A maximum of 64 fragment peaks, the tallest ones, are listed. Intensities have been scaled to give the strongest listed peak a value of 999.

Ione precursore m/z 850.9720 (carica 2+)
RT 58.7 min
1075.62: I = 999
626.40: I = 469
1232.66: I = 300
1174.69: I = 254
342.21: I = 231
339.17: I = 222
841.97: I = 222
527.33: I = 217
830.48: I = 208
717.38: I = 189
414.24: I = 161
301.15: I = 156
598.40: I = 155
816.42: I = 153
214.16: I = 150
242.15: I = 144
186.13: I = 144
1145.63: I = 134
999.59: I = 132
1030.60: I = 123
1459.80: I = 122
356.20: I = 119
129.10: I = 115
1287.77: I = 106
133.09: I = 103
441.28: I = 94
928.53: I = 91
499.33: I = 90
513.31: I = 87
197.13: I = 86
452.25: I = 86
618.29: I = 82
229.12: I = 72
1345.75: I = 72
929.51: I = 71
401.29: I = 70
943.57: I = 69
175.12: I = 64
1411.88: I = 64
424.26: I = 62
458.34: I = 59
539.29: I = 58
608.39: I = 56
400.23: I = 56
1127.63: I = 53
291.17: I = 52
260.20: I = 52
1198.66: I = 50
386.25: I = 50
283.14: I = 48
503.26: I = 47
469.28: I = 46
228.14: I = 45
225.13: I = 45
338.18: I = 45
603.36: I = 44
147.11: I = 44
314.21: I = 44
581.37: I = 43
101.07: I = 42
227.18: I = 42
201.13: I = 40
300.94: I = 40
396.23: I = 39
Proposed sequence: QLNLSDSIINSDLLR
Confidence: 99%
Theoretical neutral mass: 1699.9105 Da | Error: +11.2 ppm | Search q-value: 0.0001 | Precursor neutral mass: 1699.929 Da | Residues the ladder does not order: Q1-L2, I9-N10, S11-D12
Interpreted peaks: 101.07 -> a1, 175.12 -> y1, 214.16 -> a2, 225.13 -> b2-NH3, 242.15 -> b2, 314.21 -> SII internal, 338.18 -> b3-H2O, 339.17 -> b3-NH3, 342.21 -> DLL internal, 356.20 -> b3, 401.29 -> y3, 452.25 -> b4-NH3, 469.28 -> b4, 539.29 -> b5-NH3, 603.36 -> y5, 830.48 -> y7, 841.97 -> precursor-H2O++, 943.57 -> y8, 1030.60 -> y9, 1127.63 -> y10-H2O, 1145.63 -> y10, 1232.66 -> y11, 1345.75 -> y12, 1459.80 -> y13

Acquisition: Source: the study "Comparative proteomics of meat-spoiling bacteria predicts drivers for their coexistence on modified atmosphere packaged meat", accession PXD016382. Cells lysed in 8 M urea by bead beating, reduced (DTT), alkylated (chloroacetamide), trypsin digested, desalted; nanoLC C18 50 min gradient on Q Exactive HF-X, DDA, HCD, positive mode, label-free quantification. Recorded for this sample: material: bacterial cells; medium: meat simulation medium; time: exponential growth phase. Proteins were proteolysed with trypsin. Note that the data were acquired on Q Exactive HF-X with HCD fragmentation.